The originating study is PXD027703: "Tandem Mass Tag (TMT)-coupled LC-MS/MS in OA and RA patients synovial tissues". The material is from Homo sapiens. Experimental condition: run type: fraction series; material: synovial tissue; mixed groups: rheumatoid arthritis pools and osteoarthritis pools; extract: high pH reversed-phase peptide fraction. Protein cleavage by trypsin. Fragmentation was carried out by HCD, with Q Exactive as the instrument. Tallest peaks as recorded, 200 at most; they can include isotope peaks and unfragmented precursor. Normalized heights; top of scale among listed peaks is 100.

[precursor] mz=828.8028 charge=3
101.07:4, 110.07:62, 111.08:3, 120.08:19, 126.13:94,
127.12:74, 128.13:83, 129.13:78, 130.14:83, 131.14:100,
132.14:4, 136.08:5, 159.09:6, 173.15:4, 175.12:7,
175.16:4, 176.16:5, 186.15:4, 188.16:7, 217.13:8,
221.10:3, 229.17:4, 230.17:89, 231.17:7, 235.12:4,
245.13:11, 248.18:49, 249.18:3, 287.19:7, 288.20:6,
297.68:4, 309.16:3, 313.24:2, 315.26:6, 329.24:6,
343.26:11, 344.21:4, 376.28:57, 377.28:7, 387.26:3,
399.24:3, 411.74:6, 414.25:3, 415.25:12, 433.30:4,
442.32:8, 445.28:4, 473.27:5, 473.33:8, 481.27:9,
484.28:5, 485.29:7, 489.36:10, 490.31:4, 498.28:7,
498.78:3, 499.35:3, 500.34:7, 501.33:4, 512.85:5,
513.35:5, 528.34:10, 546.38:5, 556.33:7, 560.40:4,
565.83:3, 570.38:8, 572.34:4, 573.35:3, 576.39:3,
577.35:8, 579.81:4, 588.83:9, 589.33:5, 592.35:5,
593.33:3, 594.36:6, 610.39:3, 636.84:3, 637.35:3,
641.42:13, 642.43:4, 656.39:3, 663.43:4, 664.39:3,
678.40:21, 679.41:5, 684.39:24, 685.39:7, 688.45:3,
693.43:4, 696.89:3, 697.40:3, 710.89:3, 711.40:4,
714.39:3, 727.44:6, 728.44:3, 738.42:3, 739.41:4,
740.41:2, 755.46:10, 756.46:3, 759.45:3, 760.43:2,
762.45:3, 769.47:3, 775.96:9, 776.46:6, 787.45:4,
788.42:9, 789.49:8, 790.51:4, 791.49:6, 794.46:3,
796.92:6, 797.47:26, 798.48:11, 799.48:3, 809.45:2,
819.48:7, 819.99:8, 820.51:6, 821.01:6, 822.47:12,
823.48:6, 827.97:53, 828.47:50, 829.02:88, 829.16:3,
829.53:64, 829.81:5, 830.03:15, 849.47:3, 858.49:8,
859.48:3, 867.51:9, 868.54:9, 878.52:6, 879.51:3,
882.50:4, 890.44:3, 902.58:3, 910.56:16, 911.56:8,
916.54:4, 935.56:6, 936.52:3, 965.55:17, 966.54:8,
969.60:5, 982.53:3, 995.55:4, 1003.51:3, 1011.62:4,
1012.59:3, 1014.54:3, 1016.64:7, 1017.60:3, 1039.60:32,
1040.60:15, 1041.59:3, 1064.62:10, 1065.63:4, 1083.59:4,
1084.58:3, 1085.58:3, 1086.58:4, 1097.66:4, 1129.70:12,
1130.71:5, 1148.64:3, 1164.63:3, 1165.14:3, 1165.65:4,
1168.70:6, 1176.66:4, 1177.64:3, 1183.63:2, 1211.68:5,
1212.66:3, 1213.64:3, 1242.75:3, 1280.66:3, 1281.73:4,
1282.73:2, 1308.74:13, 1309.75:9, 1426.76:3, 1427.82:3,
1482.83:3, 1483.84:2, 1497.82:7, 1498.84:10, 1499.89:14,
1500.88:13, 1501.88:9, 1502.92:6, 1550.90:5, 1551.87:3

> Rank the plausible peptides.
  (tmt)-PSAAQLLEHPFVSSITSNK(tmt)	99%

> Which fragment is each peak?
immonium Q at 101.07; immonium H at 110.07; immonium H M+1 at 111.08; immonium F at 120.08; tag reporter at 126.13; tag reporter at 127.12; tag reporter at 128.13; tag reporter at 129.13; tag reporter at 130.14; tag reporter at 131.14; tag reporter M+1 at 132.14; whole tag at 230.17; whole tag M+1 at 231.17; y1 at 376.28; y1 M+1 at 377.28; b2 at 414.25; b3 at 485.29; a4 at 528.34; b4 at 556.33; y3 at 577.35; b9++ at 588.83; b9++ M+1 at 589.33; a5 at 656.39; y4 at 678.40; y4 M+1 at 679.41; b5 at 684.39; b5 M+1 at 685.39; b11++ at 710.89; b12++ at 760.43; a6 at 769.47; y5 at 791.49; b6 at 797.47; b6 M+1 at 798.48; b6 M+2 at 799.48; y6 at 878.52; y6 M+1 at 879.51; b7 at 910.56; b7 M+1 at 911.56; y7 at 965.55; y7 M+1 at 966.54; b8 at 1039.60; b8 M+1 at 1040.60; y8 at 1064.62; y8 M+1 at 1065.63; b9 at 1176.66; y9 at 1211.68; y10 at 1308.74; y10 M+1 at 1309.75

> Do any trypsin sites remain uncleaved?
Zero missed sites.

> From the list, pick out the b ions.
b2, b3, b4, b5, b6, b7, b8, b9, b11 and b12.

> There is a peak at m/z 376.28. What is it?
The signal at m/z 376.28 corresponds to y1, namely the last residue (K), charge 1+.

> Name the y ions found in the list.
y1, y3, y4, y5, y6, y7, y8, y9 and y10.